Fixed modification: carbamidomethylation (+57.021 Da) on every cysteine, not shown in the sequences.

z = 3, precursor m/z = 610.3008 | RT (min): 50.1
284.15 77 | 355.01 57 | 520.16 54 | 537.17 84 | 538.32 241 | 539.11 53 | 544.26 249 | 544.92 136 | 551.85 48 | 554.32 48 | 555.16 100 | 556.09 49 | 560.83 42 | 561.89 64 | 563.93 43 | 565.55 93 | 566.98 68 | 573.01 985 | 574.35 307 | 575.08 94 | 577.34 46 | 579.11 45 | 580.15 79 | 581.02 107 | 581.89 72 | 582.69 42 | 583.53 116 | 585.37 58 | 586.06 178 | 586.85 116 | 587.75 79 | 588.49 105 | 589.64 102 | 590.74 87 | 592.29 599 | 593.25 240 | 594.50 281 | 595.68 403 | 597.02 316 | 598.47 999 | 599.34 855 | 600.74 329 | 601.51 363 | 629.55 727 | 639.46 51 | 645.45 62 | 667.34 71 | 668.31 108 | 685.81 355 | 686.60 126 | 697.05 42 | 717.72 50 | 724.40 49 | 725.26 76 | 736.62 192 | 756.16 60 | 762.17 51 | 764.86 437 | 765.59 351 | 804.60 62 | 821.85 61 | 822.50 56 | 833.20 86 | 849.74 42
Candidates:
1. WNGTILGPPHSNHENR - confident, 99%
Mods: none
Molecular formula: C79H117N27O24
Precursor mass error: +2.2 ppm
Share of listed intensity explained: 33%
Backbone bonds with an ion: 7 of 15
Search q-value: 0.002
Stretches of unproven order: W1-N2, G7-S11, H13-R16
Peak annotations: {"b10(2+) or y4-H2O": 537.17, "y4-NH3": 538.32, "y9(2+) or a5": 544.26, "b5-H2O": 554.32, "y4": 555.16, "y4 13C": 556.09, "y10(2+)": 573.01, "b11(2+)": 581.02, "y11(2+)": 629.55, "b6-H2O": 667.34, "b6-NH3": 668.31, "y12(2+)": 685.81, "b7-H2O": 724.40, "y13(2+)": 736.62, "y14(2+)": 764.86}

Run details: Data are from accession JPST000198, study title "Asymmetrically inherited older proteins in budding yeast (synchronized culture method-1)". The sample comes from Saccharomyces cerevisiae. Conditions of this sample: material: daughter cells; treatment: alpha-factor synchronization; time: one cell cycle after G1 release; fraction: fraction 16. Digest: trypsin. MS used: LTQ Orbitrap. Fragments were measured at unit resolution, so match them within 0.5 m/z.